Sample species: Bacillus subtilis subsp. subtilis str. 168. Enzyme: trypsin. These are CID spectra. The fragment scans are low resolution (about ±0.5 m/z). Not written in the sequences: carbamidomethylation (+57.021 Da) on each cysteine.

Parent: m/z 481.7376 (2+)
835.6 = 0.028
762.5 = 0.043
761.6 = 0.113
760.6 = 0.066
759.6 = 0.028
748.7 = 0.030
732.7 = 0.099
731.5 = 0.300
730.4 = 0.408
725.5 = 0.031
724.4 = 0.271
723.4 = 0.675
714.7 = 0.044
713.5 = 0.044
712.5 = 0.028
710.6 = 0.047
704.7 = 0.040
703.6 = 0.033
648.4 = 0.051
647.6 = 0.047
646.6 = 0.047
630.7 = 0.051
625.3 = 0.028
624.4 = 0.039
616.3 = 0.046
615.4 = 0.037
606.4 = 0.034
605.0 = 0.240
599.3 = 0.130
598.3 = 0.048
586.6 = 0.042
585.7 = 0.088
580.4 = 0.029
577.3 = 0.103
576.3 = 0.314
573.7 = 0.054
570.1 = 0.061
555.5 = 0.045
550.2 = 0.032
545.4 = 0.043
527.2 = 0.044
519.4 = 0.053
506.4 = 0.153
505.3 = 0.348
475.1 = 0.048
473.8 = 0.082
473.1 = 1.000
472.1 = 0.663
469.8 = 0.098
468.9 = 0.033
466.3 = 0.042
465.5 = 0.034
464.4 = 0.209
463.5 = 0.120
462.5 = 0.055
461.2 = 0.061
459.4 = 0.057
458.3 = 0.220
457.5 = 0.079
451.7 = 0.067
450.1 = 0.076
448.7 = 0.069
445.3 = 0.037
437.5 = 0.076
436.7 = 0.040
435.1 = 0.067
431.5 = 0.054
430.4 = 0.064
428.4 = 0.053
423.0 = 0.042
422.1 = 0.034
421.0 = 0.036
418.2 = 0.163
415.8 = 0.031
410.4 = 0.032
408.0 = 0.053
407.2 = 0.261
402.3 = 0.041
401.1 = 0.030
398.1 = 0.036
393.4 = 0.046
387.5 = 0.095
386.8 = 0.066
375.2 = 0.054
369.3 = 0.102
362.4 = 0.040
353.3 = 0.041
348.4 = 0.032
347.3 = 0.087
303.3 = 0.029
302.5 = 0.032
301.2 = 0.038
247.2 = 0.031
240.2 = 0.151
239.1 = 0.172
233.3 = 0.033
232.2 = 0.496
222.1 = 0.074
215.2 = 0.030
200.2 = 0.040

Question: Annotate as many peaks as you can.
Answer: y2-NH3 215.2, y2 232.2, b2 240.2, y3 347.3, b3-H2O 369.3, y4 418.2, b4 458.3, b4 13C 459.4, p-H2O++ 473.1, y5 505.3, y5 13C 506.4, y6 576.3, y6 13C 577.3, b6-H2O 598.3, b6-NH3 599.3, b6 616.3, y7 723.4, y7 13C 724.4

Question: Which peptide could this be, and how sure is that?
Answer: [-17.0265]-QKFASADGR
Est. probability: 99%

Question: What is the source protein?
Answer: Large ribosomal subunit protein bL31 (rpmE, Q03223), residues 47 to 55.